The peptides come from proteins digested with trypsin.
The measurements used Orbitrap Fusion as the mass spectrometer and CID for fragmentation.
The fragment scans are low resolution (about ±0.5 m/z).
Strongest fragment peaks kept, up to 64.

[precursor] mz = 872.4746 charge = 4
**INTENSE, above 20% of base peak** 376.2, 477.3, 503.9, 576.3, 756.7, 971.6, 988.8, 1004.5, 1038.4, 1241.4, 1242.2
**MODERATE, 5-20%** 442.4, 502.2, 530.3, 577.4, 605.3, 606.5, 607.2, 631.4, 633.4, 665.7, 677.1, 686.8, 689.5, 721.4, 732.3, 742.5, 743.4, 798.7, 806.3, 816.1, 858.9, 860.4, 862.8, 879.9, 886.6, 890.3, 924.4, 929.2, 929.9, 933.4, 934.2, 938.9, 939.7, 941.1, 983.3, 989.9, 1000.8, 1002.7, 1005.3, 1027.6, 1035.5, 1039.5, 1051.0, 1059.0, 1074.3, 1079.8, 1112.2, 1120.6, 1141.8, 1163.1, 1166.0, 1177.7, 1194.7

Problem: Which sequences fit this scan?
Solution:
1. (+229.16)-VLYPALGPDGSALFDMVPHAAEPGYLVTK(+229.16) 0.99

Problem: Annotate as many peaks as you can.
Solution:
y1: 376.2
b2: 442.4
y2: 477.3
y7^2: 503.9
y3: 576.3
b3: 605.3
y4: 689.5
y12^2: 756.7
b14^2: 816.1
b6: 886.6
y15^2: 929.2
b16^2: 938.9
b17^2: 988.8
y16^2: 1002.7
y17^2: 1059.0
b10-18: 1194.7
b22^2: 1241.4